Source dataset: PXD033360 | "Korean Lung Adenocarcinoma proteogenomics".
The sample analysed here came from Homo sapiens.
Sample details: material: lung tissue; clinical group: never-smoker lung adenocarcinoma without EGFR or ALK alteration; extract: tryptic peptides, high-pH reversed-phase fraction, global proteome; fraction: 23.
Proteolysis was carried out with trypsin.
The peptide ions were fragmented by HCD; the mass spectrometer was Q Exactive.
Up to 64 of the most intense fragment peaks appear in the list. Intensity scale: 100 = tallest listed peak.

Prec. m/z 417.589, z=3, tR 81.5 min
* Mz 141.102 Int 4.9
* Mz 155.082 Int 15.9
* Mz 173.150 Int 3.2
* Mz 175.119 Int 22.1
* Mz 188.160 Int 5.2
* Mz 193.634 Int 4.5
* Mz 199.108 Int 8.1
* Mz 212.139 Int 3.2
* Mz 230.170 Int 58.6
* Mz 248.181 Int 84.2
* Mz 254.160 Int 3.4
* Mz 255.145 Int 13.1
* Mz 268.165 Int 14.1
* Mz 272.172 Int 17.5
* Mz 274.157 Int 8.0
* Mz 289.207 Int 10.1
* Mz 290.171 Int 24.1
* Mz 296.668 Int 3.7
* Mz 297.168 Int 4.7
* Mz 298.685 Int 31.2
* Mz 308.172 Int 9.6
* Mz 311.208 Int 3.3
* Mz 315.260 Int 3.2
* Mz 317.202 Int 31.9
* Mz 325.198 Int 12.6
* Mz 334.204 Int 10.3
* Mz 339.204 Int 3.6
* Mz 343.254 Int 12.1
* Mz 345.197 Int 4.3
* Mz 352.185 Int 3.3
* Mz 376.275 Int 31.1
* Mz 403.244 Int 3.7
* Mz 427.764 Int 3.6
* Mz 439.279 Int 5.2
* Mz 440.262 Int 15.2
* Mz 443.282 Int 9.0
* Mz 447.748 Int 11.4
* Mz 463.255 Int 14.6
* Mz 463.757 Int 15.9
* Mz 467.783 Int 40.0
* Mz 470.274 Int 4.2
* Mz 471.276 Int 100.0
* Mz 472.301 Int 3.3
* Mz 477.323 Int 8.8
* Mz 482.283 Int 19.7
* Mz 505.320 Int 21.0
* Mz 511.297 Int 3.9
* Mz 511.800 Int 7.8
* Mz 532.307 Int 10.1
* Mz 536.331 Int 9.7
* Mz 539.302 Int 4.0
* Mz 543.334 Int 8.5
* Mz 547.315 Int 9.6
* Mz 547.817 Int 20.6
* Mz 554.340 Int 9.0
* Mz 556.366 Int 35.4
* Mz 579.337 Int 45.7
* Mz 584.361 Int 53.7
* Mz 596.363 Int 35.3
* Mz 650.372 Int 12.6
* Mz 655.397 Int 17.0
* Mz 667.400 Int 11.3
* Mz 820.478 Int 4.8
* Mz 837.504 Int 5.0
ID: [TMT6plex]-SPGLAPARPR [almost certain]
Mods: a TMT 6/10/11-plex tag on the N-terminus
Formula: C52[13C]4H96N17[15N]O14
Monoisotopic mass: 1249.7458 Da
Cleavages seen: 7 of 9
Protein match: Epidermal growth factor-like protein 7 (EGFL7, Q9UHF1)
Observed mass: 1249.745 Da
Residues the ladder does not order: P6-R8
Assigned peaks:
  155.08 internal PG
  175.12 y(1)
  230.17 cleaved tag
  254.16 y(2)-H2O
  255.15 y(2)-NH3
  268.17 internal PGL
  272.17 y(2)
  289.21 a(1)
  290.17 y(5)-NH3^2
  298.69 y(5)^2
  317.20 b(1)
  325.20 internal PAR
  334.20 y(6)^2
  339.20 internal PGLA
  443.28 a(3)
  467.78 y(9)^2
  471.28 b(3)
  482.28 y(4)-NH3
  556.37 a(4)
  579.34 y(5)-NH3
  584.36 b(4)
  596.36 y(5)
  650.37 y(6)-NH3
  655.40 b(5)
  667.40 y(6)
  820.48 y(8)-NH3
  837.50 y(8)